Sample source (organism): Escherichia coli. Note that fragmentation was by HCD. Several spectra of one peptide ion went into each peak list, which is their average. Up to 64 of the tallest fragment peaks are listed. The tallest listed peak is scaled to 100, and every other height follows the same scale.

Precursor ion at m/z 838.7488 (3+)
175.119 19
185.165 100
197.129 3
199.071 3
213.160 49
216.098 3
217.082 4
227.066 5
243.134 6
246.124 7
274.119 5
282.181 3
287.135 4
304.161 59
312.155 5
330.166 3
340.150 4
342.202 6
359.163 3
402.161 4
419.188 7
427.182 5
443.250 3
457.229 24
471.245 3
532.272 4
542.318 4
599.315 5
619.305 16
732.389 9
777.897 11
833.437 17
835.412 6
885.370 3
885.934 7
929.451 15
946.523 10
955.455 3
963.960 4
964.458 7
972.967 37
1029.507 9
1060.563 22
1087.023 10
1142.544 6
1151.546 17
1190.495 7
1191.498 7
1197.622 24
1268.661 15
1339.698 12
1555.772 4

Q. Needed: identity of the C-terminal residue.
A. Residue: arginine (R).

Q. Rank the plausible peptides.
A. VIEDISSTDSQAAHNLTLSIDER
Confidence in the match: confident
Other candidates: none

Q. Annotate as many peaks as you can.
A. 185.165 is a2, 304.161 is y2, 213.160 is b2, 972.967 is y18 2+, 457.229 is b4, 1197.622 is y10, 1060.563 is y9, 175.119 is y1, 1151.546 is y21 2+, 833.437 is y7, 619.305 is y5, 1268.661 is y11, 929.451 is y17 2+, 1339.698 is y12, 777.897 is y14 2+, 946.523 is y8, 1087.023 is y20 2+, 1029.507 is y19 2+, 732.389 is y6, 885.934 is y16 2+, 964.458 is y18-NH3 2+, 419.188 is y3, 1142.544 is y21-H2O 2+, 243.134 is int(IE), 342.202 is b3, 835.412 is y15 2+, 599.315 is y10 2+, 963.960 is y18-H2O 2+, 217.082 is int(TD), 287.135 is y2-NH3, 532.272 is y4, 402.161 is y3-NH3, 199.071 is int(TD-H2O), 216.098 is int(SQ), 471.245 is int(IEDI)

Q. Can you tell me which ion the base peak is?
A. m/z 185.165 is due to a2, that is, the first 2 residues (VI), charge 1+, minus CO.